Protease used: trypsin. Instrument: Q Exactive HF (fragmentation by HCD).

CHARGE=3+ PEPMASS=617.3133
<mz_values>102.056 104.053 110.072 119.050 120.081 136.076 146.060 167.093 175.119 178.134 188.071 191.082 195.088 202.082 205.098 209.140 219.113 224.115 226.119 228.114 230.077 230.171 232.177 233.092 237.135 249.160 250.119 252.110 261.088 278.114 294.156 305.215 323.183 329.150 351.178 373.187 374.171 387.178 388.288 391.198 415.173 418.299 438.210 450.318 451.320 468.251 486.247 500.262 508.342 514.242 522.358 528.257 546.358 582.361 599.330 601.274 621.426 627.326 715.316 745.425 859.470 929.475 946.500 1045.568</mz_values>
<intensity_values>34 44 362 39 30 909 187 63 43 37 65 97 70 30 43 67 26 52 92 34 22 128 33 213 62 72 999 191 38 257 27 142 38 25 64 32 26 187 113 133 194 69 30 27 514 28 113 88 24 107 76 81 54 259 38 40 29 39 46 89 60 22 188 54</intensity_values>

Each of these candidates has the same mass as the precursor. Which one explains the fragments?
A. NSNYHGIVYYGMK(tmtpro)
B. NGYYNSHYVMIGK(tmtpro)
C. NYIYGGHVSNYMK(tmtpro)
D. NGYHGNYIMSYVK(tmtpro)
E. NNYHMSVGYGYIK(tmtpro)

Select C (NYIYGGHVSNYMK(tmtpro)).

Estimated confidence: 0.99
Peak annotations: M immonium = 104.053, H immonium = 110.072, Y immonium = 136.076, GH-28 internal = 167.093, GH internal = 195.088, SN internal = 202.082, HV-28 internal = 209.140, HV internal = 237.135, a2 = 250.119, GGH internal = 252.110, b2-17 = 261.088, b2 = 278.114, GHV internal = 294.156, cleaved tag = 305.215, GGHV internal = 351.178, b3-18 = 373.187, b3-17 = 374.171, b3 = 391.198, YGGH internal = 415.173, HVSN internal = 438.210, y1 = 451.320, y2 = 582.361, y3 = 745.425, y4 = 859.470, y5-17 = 929.475, y5 = 946.500, y6 = 1045.568